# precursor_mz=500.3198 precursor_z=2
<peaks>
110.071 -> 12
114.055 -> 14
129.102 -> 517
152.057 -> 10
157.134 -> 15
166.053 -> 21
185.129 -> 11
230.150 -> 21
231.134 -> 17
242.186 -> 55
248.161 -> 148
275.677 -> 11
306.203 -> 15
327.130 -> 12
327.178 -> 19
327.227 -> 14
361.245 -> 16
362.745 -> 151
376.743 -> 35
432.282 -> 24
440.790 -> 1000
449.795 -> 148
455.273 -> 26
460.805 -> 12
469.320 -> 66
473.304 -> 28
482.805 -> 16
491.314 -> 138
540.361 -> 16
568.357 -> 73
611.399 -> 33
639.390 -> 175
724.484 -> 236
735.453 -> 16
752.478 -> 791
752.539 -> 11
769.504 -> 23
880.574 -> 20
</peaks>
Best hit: (+42.01)-AGRKLALKT
Estimated confidence: 99%
Bonds covered: 7 of 8 | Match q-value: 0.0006 | Protein: ATP synthase peripheral stalk subunit d, mitochondrial (ATP5PD, O75947) | Taxon: Homo sapiens | Precursor neutral mass: 998.625 Da | Order taken from the database: G2-R3
Peaks accounted for: 114.055 b(1), 157.134 int. LA-28, 185.129 int. LA, 230.150 y(2)-18, 231.134 y(2)-17, 242.186 int. KL, 248.161 y(2), 275.677 b(5)-18^2, 327.178 b(3), 361.245 y(3), 376.743 b(7)^2, 432.282 y(4), 440.790 b(8)^2, 455.273 b(4), 491.314 prec-18^2, 540.361 a(5), 568.357 b(5), 611.399 a(6), 639.390 b(6), 724.484 a(7), 735.453 b(7)-17, 752.478 b(7), 880.574 b(8)

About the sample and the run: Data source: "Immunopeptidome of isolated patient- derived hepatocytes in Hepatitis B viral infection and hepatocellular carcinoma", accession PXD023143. Origin (species): Homo sapiens. Experimental condition: extract: HLA-I bound peptides (immunoprecipitation). No protease digestion was performed before the peptides were measured. Run on Orbitrap Fusion Lumos, fragmented with HCD.